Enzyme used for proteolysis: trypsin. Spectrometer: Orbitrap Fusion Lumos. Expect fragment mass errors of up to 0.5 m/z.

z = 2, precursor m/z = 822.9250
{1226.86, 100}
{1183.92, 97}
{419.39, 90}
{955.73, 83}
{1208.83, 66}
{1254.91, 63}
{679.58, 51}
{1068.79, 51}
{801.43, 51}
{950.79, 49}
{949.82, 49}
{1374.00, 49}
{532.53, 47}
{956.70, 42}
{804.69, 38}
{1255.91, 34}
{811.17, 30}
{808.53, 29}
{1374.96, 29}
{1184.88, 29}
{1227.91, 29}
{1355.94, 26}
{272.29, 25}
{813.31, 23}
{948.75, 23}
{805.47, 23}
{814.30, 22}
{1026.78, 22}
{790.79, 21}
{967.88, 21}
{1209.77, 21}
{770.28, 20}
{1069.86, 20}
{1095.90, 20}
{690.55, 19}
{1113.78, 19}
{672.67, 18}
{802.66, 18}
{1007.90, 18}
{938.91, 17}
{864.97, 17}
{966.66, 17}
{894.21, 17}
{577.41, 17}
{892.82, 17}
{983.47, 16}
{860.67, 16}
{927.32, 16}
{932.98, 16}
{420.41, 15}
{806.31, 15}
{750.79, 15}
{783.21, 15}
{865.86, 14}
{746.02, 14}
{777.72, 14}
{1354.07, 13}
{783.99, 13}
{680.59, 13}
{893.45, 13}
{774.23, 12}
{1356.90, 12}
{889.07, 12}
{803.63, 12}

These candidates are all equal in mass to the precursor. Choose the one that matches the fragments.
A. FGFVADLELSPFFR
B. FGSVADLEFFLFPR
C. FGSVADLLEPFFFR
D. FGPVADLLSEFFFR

Option B. Count the b and y ions that match: 1 for A, 15 for B, 8 for C and 2 for D.

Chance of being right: 99%
Peak identities: 272.29: y2, 419.39: y3, 420.41: y3 M+1, 532.53: y4, 577.41: b6, 679.58: y5, 680.59: y5 M+1, 690.55: b7, 955.73: y7, 956.70: y7 M+1, 966.66: b9, 1068.79: y8, 1069.86: y8 M+1, 1113.78: b10, 1183.92: y9, 1184.88: y9 M+1, 1208.83: b11-H2O, 1209.77: b11-H2O M+1, 1226.86: b11, 1227.91: b11 M+1, 1254.91: y10, 1255.91: y10 M+1, 1355.94: b12-H2O, 1356.90: b12-H2O M+1, 1374.00: b12, 1374.96: b12 M+1